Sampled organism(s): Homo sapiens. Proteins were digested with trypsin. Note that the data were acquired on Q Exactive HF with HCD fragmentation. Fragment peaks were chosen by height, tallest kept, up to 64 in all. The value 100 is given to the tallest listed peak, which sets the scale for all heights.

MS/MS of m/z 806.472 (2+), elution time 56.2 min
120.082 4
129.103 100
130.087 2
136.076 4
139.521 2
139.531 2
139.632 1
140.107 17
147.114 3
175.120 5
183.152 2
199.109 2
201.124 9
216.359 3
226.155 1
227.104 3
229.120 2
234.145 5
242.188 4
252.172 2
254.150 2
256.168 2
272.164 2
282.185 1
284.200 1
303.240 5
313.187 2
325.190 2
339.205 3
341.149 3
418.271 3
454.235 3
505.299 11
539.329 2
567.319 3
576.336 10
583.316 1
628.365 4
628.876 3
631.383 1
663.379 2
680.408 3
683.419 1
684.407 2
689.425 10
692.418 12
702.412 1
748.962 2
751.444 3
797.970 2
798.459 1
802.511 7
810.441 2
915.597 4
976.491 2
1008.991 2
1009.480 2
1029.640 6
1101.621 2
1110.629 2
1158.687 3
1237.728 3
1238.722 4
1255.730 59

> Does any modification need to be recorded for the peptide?
Yes: propionylation on K12.

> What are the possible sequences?
1) DLKPENLLLASK[Propionyl]SK [0.85]

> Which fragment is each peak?
129.103 -> y1-H2O, 130.087 -> y1-NH3, 147.114 -> y1, 199.109 -> int(PE-CO), 201.124 -> a2, 226.155 -> int(KP), 227.104 -> int(PE), 229.120 -> b2, 234.145 -> y2, 242.188 -> int(LK), 254.150 -> int(SK[Propionyl]-H2O), 272.164 -> int(SK[Propionyl]), 339.205 -> b3-H2O, 341.149 -> int(PEN), 418.271 -> y3, 454.235 -> int(PENL), 505.299 -> y4, 567.319 -> int(PENLL), 576.336 -> y5, 583.316 -> b5, 628.365 -> y11++, 680.408 -> int(PENLLL), 683.419 -> y12-H2O++, 689.425 -> y6, 692.418 -> y12++, 748.962 -> y13++, 797.970 -> p-NH3++, 802.511 -> y7, 810.441 -> b7, 915.597 -> y8, 1029.640 -> y9, 1158.687 -> y10, 1237.728 -> y11-H2O, 1238.722 -> y11-NH3, 1255.730 -> y11

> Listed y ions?
y1, y2, y3, y4, y5, y6, y7, y8, y9, y10, y11, y12 and y13.